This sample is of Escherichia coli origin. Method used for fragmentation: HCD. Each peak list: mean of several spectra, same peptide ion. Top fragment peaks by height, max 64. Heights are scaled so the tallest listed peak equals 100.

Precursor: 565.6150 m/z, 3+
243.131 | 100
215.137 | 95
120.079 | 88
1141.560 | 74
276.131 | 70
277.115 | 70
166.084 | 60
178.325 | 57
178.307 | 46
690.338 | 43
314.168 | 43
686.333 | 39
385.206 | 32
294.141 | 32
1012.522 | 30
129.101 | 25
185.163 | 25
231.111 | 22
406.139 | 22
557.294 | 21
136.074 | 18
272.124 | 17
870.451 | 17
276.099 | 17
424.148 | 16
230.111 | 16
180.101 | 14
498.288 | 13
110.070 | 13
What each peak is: y1+ +F (166.084) | y2+ +Q (294.141) | b2+ +IE (243.131) | b3+ +A (314.168) | b4+ +A (385.206) | b5+ +L (498.288) | b10+ (1012.522) | b11+ +E (1141.560) | y2-H2O+ (276.131) | y2-NH3+ (277.115) | y3-NH3+ (424.148) | y6-CH4SO+ (690.338) | a2+ (215.137) | int(EAA) (272.124) | int(M[+15.9949]Q) (276.099) | imm. F (120.079)
Top candidate: IEAALADKEAELM[+15.9949]QF - confident, 99%
Elemental formula: C74H119N17O26S | Taxon: Escherichia coli | Order taken from the database: I1-E2, A6-A10, L12-M13